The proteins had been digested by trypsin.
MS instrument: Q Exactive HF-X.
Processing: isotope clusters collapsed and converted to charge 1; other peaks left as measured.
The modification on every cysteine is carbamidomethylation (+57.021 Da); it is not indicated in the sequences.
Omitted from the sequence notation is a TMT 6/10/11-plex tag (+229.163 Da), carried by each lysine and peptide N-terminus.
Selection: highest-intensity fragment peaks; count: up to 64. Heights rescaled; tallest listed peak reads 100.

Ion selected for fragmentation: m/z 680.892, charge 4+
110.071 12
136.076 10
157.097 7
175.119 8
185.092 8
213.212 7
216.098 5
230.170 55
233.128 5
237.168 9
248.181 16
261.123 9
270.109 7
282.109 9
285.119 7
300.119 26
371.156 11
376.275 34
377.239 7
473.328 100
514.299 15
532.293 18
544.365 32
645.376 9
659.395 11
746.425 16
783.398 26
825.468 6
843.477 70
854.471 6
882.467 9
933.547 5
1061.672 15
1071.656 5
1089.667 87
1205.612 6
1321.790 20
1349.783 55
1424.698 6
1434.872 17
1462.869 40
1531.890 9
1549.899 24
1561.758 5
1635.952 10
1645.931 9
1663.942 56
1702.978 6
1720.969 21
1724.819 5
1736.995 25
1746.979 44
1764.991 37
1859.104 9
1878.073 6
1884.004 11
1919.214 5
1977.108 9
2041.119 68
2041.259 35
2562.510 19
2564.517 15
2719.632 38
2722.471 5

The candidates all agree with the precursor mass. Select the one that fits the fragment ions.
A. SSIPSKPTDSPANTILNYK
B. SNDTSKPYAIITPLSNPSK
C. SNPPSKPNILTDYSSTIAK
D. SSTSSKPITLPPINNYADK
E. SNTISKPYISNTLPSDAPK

Selected: E, SNTISKPYISNTLPSDAPK. Match counts for b and y ions: 2 for A, 1 for B, 1 for C, 1 for D and 16 for E.

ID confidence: confident
Identified fragments:
473.328 y2
1089.667 b6
843.477 y6
1663.942 b11
1349.783 b8
230.170 whole tag
1746.979 b12-H2O
1462.869 b9
1764.991 b12
376.275 y1
544.365 y3
300.119 int PSD
1736.995 a12
1549.899 b10
1321.790 a8
532.293 b3
1434.872 a9
746.425 y5
1061.672 a6
371.156 int PSDA
659.395 y4
136.076 imm. Y
1635.952 a11
261.123 int PY
237.168 y2++
282.109 int PSD-H2O
1531.890 b10-H2O
645.376 b4
1645.931 b11-H2O
185.092 int PS
157.097 int PS-CO
825.468 y6-H2O
1878.073 b13
233.128 int PY-CO
1071.656 b6-H2O
216.098 int NT